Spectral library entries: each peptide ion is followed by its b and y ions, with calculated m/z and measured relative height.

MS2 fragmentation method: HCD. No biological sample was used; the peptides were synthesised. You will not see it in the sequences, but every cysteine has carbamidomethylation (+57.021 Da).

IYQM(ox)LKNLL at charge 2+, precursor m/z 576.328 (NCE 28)
132.102 37 y1
245.186 28 y2
277.155 64 b2
359.229 6 y3
397.217 7 b6^2
405.213 29 b3
438.255 41 y7^2
454.239 53 b7^2
487.324 42 y4
510.781 32 b8^2
519.786 34 y8^2
552.249 35 b4
600.408 30 y5
665.333 26 b5
747.443 53 y6
793.428 26 b6
875.502 61 y7
907.471 100 b7
1020.555 27 b8
1038.565 33 y8

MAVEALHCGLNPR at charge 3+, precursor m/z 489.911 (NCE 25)
175.119 1 y1
203.085 26 b2
272.172 4 y2
302.153 4 b3
358.679 1 y6^2
376.692 1 b7^2
386.215 2 y3
427.208 12 y7^2
431.196 1 b4
483.751 7 y8^2
499.299 1 y4
519.269 18 y9^2
556.320 6 y5
583.790 38 y10^2
615.317 1 b6
633.325 100 y11^2
668.843 82 y12^2
716.351 14 y6
853.410 11 y7
966.494 2 y8
1037.531 2 y9
1166.573 1 y10

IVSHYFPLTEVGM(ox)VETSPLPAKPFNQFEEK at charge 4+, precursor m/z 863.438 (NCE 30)
147.113 13 y1
203.103 5 y3^2
213.160 10 b2
276.155 19 y2
374.195 5 b6^2
405.198 11 y3
422.721 14 b7^2
437.251 11 b4
479.263 5 b8^2
515.608 3 y13^3
519.748 7 y8^2
529.787 16 b9^2
552.266 14 y4
583.796 7 y9^2
594.308 26 b10^2
600.314 30 b5
643.843 12 b11^2
667.841 62 y11^2
672.353 38 b12^2
680.325 9 y5
703.350 8 y18^3
722.358 5 y19^3
724.383 5 y12^2
745.871 10 b13^2
747.382 85 b6
755.380 6 y20^3
772.909 51 y13^2
794.368 9 y6
816.425 40 y14^2
844.435 11 b7
866.949 62 y15^2
931.470 100 y16^2
957.519 30 b8
981.004 48 y17^2
1038.489 55 y8
1054.522 16 y18^2
1058.567 19 b9
1083.033 51 y19^2
1132.567 10 y20^2
1166.584 8 y9
1187.609 48 b10
1286.678 19 b11
1334.674 34 y11
1343.699 10 b12
1544.811 10 y13

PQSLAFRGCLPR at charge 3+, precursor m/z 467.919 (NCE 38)
175.119 19 y1
226.119 20 b2
272.172 15 y2
313.151 5 b3
379.708 3 y6^2
385.256 6 y3
426.235 1 b4
453.242 7 y7^2
488.761 19 y8^2
545.303 17 y9^2
588.819 100 y10^2
602.308 34 y5
644.340 49 b6
652.848 84 y11^2
905.477 9 y7
1017.493 1 b9
1130.578 1 b10

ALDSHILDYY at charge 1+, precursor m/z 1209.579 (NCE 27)
524.246 71 b5
637.330 100 b6
686.340 2 y5
750.414 41 b7
823.398 8 y6
865.441 73 b8
910.430 10 y7
1025.457 3 y8
1028.505 46 b9

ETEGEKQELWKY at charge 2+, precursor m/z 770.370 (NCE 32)
182.081 5 y1
231.098 17 b2
310.176 100 y2
360.140 3 b3
417.162 5 b4
466.204 2 b8^2
496.255 21 y3
497.771 2 y7^2
546.204 7 b5
590.803 10 y9^2
609.340 8 y4
615.786 4 b10^2
655.325 11 y10^2
674.299 7 b6
679.833 9 b11^2
705.849 12 y11^2
738.382 8 y5
802.358 17 b7
866.441 7 y6
931.400 35 b8
994.536 16 y7
1044.484 50 b9
1123.578 4 y8
1180.600 25 y9
1230.564 29 b10
1309.642 14 y10

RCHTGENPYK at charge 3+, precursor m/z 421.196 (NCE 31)
147.113 23 y1
227.603 12 b3^2
278.126 4 b4^2
371.158 25 b6^2
407.229 17 y3
428.180 100 b7^2
454.198 25 b3
476.706 11 b8^2
521.272 5 y4
707.336 19 y6
741.310 4 b6
808.384 4 y7
855.353 17 b7

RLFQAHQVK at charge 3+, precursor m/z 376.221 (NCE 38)
147.113 48 y1
246.181 11 y2
256.153 11 y4^2
270.192 100 b2
374.240 14 y3
377.211 20 b6^2
417.261 87 b3
441.241 7 b7^2
511.299 15 y4
545.319 55 b4
582.336 4 y5
616.357 90 b5
753.415 30 b6